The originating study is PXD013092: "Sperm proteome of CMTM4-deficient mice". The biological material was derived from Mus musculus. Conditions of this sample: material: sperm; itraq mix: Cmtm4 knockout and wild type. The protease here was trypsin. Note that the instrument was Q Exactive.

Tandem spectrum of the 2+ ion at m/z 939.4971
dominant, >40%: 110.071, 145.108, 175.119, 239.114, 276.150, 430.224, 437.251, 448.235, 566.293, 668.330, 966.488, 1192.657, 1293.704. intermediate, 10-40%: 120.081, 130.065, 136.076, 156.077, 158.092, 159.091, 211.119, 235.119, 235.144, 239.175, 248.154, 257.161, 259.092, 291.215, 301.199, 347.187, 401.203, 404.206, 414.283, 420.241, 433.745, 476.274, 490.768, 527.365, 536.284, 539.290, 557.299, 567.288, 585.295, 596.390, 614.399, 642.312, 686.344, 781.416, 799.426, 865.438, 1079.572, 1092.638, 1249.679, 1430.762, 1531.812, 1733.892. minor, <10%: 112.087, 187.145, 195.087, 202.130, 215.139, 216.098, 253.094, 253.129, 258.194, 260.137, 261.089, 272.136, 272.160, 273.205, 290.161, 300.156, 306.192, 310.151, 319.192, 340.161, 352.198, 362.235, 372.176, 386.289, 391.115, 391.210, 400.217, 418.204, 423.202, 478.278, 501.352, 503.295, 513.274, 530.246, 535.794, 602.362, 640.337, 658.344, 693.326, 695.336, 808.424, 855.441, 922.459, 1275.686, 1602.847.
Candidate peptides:
* [iTRAQ4plex]-MATHTLITGLEEYVR, 0.99
Chemical formula: C80[13C]3H136N21[15N]O25S | Calculated monoisotopic mass: 1876.9839 Da | Backbone bonds with an ion: 13 of 14 | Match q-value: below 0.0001 | Taxon: Mus musculus | Observed mass: 1876.980 Da
Marked peaks:
imm H	110.071
imm R-NH3	112.087
imm Y	136.076
tag ion	145.108
y1-NH3	158.092
y1	175.119
internal TL-CO	187.145
internal TH-CO	211.119
internal TL	215.139
internal TH	239.114
a1	248.154
y2-NH3	257.161
internal EE	259.092
internal ITG	272.160
b1	276.150
internal GLE	300.156
internal ATH	310.151
a2	319.192
internal THT	340.161
b2	347.187
internal HTL	352.198
internal LEE	372.176
internal TGLE	401.203
a3	420.241
b3-H2O	430.224
y3	437.251
b3	448.235
b9++	535.794
a4	557.299
y4	566.293
b4-H2O	567.288
b4	585.295
a5	658.344
b5-H2O	668.330
b5	686.344
y5	695.336
b6-H2O	781.416
b6	799.426
y6	808.424
y7	865.438
y8	966.488
y9	1079.572
y10	1192.657
y11-H2O	1275.686
y11	1293.704
y12	1430.762
y13	1531.812
y14	1602.847